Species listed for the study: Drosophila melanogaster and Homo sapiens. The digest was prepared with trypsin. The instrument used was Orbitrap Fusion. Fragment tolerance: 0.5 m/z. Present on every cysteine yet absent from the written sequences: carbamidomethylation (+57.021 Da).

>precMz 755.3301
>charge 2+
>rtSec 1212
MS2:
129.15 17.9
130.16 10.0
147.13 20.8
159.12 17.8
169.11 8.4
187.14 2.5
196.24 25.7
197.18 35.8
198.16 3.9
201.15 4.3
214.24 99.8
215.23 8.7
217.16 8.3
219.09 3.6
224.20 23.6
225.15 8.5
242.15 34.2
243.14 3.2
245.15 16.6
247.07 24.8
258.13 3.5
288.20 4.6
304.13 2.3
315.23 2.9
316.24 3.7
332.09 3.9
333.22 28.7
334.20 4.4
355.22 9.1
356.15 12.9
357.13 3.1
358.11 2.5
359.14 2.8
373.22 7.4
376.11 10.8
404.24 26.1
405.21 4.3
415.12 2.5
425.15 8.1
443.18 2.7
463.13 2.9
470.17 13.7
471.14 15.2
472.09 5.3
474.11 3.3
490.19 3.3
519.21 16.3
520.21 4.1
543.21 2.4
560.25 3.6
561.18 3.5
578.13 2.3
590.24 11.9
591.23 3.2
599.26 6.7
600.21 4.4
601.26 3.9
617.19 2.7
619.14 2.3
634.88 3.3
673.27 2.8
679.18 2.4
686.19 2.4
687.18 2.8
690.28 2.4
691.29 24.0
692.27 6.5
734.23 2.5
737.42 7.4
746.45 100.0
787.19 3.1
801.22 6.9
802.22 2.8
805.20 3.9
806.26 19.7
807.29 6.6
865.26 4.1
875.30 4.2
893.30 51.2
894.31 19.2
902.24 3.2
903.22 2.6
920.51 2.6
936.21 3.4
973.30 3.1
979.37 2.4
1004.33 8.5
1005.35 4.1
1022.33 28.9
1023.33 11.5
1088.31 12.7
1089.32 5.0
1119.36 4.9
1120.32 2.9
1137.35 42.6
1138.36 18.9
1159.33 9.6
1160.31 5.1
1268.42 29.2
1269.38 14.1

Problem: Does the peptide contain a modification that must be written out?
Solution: No.

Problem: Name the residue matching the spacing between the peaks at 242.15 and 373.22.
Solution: Spacing 131.07 -> methionine (M), residue mass 131.04.

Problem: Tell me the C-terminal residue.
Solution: Lysine, i.e. K.

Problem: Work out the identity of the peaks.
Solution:
m/z 147.13: y1
m/z 333.22: y2
m/z 404.24: y3
m/z 519.21: y4
m/z 590.24: y5
m/z 691.29: y6
m/z 806.26: y7
m/z 893.30: y8
m/z 1022.33: y9
m/z 1137.35: y10
m/z 1268.42: y11
m/z 242.15: b2
m/z 373.22: b3
m/z 617.19: b5
m/z 920.51: b8
m/z 129.15: y1-H2O
m/z 673.27: y6-H2O
m/z 875.30: y8-H2O
m/z 1004.33: y9-H2O
m/z 1119.36: y10-H2O
m/z 224.20: b2-H2O
m/z 355.22: b3-H2O
m/z 356.15: b3-NH3
m/z 470.17: b4-H2O
m/z 471.14: b4-NH3
m/z 599.26: b5-H2O
m/z 686.19: b6-H2O
m/z 687.18: b6-NH3
m/z 801.22: b7-H2O
m/z 902.24: b8-H2O
m/z 973.30: b9-H2O
m/z 1088.31: b10-H2O
m/z 1159.33: b11-H2O
m/z 214.24: a2
m/z 746.45: precursor-H2O++
m/z 159.12: imm W
m/z 357.13: b3-NH3 iso1
m/z 405.21: y3 iso1
m/z 472.09: b4-NH3 iso1
m/z 520.21: y4 iso1
m/z 591.23: y5 iso1
m/z 692.27: y6 iso1
m/z 807.29: y7 iso1
m/z 894.31: y8 iso1
m/z 1023.33: y9 iso1
m/z 1138.36: y10 iso1
m/z 1269.38: y11 iso1

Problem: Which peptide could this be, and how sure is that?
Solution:
1. QIMDESDTADAWK (99%)

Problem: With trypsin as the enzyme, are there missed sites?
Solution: None present.

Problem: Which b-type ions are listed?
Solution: b2, b3, b5 and b8.